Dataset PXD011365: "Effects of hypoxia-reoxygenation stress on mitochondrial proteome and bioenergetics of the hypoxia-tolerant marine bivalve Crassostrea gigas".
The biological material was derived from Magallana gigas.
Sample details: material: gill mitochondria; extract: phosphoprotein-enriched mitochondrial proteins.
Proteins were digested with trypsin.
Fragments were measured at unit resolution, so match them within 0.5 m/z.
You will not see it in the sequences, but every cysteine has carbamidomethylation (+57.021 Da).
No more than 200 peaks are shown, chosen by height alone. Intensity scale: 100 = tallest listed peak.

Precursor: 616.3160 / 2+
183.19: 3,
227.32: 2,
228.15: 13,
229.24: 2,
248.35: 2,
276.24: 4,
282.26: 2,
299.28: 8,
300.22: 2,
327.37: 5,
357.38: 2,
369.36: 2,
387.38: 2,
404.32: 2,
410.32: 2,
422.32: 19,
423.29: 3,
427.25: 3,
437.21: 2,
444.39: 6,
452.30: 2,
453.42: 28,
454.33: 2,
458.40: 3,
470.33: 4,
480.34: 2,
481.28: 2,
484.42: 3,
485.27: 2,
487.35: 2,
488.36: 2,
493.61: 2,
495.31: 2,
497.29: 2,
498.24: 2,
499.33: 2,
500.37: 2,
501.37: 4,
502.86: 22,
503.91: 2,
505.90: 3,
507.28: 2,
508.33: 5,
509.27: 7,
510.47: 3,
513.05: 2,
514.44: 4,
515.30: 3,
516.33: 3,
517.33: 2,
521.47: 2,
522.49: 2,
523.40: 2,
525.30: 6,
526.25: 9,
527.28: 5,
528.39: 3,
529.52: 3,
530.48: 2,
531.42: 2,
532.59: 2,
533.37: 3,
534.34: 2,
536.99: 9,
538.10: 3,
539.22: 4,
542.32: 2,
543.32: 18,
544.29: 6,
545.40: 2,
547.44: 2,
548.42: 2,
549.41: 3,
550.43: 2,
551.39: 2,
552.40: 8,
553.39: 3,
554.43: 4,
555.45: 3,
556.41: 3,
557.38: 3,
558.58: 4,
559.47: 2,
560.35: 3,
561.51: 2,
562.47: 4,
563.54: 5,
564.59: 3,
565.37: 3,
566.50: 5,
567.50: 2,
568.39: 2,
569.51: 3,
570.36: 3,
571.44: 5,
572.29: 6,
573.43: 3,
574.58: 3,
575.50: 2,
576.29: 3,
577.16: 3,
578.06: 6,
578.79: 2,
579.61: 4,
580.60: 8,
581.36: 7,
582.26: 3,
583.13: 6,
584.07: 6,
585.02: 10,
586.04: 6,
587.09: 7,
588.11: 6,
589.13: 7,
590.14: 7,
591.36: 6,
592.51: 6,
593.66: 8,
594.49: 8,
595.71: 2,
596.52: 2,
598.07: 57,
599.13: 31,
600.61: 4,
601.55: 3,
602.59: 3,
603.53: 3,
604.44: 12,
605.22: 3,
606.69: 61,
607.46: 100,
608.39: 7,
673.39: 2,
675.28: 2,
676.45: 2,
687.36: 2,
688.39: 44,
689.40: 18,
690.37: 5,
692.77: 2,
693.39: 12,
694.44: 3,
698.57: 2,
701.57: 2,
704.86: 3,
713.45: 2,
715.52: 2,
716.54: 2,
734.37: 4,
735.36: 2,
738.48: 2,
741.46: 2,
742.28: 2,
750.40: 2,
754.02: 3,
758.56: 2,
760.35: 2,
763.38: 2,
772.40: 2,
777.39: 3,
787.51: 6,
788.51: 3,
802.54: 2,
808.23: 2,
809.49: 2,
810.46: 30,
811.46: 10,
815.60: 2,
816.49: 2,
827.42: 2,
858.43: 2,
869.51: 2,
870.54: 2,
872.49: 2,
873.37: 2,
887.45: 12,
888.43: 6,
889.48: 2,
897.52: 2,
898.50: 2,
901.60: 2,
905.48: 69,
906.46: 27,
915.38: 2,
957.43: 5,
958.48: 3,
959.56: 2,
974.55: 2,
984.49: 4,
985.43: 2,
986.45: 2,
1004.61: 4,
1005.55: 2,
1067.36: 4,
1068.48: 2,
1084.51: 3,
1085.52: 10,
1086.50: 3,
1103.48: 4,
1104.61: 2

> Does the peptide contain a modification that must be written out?
No, nothing to report.

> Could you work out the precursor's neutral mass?
Using (m/z − 1.00728) × 2, the mass is 1230.617 Da.

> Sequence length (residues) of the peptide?
12 residues long.

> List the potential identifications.
AGVVPDRDSSTK - secure, 99%

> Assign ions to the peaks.
228.15 (b3), 299.28 (a4), 422.32 (y4), 423.29 (y4 isotope), 453.42 (y8^2+), 502.86 (y9^2+), 539.22 (b6), 543.32 (b11^2+ or y10-H2O^2+), 552.40 (y10^2+), 607.46 (precursor-H2O^2+), 693.39 (y6), 694.44 (y6 isotope), 810.46 (b8), 811.46 (b8 isotope), 887.45 (y8-H2O), 897.52 (b9), 905.48 (y8), 906.46 (y8 isotope), 984.49 (b10), 985.43 (b10 isotope), 1004.61 (y9), 1005.55 (y9 isotope), 1085.52 (b11)